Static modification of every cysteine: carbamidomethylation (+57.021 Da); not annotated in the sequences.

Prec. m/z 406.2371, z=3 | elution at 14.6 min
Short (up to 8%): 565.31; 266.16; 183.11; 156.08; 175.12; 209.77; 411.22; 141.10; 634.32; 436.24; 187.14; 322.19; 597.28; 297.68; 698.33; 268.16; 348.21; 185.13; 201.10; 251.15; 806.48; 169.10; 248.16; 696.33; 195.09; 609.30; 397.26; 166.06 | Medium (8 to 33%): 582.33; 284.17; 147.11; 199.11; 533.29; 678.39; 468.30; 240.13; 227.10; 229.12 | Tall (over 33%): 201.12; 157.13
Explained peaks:
y1 147.11
a2 157.13
b2 185.13
y2 248.16
b4 411.22
y6 678.39
b8 806.48
Best candidate: ALPEKPAVYTK
P(correct): 85%
Formula: C57H93N13O16 | Calculated monoisotopic mass: 1215.6863 Da | Matched intensity: 19% | Bond coverage: 6 of 10 | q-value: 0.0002 | Species: Homo sapiens | Cleavage: one end was not made by the enzyme

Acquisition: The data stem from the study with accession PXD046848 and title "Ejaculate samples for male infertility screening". In terms of species, the sample is from Homo sapiens. The sample: material: whole ejaculate; clinical group: healthy normozoospermic fertile. Digestion enzyme: trypsin. Recorded on Q Exactive HF.